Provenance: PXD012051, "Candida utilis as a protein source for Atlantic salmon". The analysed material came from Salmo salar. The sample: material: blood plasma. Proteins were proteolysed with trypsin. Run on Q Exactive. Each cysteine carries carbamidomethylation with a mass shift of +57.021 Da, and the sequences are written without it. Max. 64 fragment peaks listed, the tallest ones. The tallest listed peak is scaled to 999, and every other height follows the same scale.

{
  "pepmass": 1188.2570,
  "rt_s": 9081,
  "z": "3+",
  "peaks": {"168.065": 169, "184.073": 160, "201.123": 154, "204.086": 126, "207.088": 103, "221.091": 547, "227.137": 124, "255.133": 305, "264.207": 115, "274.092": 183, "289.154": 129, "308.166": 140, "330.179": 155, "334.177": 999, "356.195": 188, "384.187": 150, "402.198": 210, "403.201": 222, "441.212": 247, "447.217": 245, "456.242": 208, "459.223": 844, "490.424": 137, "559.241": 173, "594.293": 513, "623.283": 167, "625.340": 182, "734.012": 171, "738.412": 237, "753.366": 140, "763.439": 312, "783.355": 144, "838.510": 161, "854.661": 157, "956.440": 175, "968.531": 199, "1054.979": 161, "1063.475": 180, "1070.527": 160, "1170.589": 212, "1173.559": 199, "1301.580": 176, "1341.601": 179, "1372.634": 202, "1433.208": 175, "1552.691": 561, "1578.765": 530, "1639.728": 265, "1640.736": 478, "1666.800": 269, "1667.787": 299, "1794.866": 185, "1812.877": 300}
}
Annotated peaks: y5 = 625.340, y8 = 968.531, y10 = 1170.589, y14 = 1578.765, y16 = 1812.877, y19^2+ = 1070.527, b2 = 221.091, b3 = 334.177, y16-H2O = 1794.866, internal-VNEI = 456.242, internal-DMVL = 459.223
Sequence: YGILSFASEVNEIVDIFSPSSHSDMVLHNLNK
Estimated confidence: 0.90
Formula: C159H244N40O51S; Mass error: +1.2 ppm; Matched intensity: 33%; Bond coverage: 8 of 31; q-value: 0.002; Protein match: C3/C5 convertase (LOC106569366, A0ABM3CUK0); Neutral mass: 3561.749 Da; Order taken from the database: Y1-G2, L4-I13, V14-I16, F17-S18, P19-H22, S23-D24, M25-L27, H28-K32